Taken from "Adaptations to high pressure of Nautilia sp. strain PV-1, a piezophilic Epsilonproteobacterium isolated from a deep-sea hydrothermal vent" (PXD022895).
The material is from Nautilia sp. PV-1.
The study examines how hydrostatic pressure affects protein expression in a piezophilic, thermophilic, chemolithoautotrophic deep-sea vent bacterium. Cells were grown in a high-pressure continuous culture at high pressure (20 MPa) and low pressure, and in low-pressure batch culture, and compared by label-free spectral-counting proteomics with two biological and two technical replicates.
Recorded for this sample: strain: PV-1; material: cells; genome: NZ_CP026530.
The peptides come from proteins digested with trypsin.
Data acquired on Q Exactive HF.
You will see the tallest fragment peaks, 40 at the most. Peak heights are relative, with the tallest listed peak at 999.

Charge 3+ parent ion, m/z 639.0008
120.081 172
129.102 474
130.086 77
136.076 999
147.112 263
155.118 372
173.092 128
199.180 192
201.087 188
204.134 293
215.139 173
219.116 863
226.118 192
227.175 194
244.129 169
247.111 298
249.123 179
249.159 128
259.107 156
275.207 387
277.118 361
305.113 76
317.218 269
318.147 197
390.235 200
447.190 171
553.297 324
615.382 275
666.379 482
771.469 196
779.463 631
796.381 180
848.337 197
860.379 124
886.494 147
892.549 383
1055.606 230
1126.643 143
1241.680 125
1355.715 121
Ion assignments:
y1+ +K: 147.112
y2+ +K: 275.207
y3+ +D: 390.235
y4+ +Y: 553.297
y5+ +L: 666.379
y6+ +L: 779.463
y7+ +I: 892.549
y8+ +Y: 1055.606
y9+ +A: 1126.643
y10+ +D: 1241.680
y11+ +N: 1355.715
b2+ +M(ox)V: 247.111
b3+ +A: 318.147
b4+ +E: 447.190
b8+: 860.379
y1-H2O+: 129.102
y1-NH3+: 130.086
b8-CH4SO+: 796.381
a2+: 219.116
int AE-CO: 173.092
int IL-CO: 199.180
int AE: 201.087
int IL: 227.175
int DK: 244.129
imm. Y: 136.076
Putative peptide: M(ox)VAELNDAYILLYDKK, confident
Calculated mass: 1913.9809 Da | Precursor mass error: -0.1 ppm | Bonds covered: 14 of 15 | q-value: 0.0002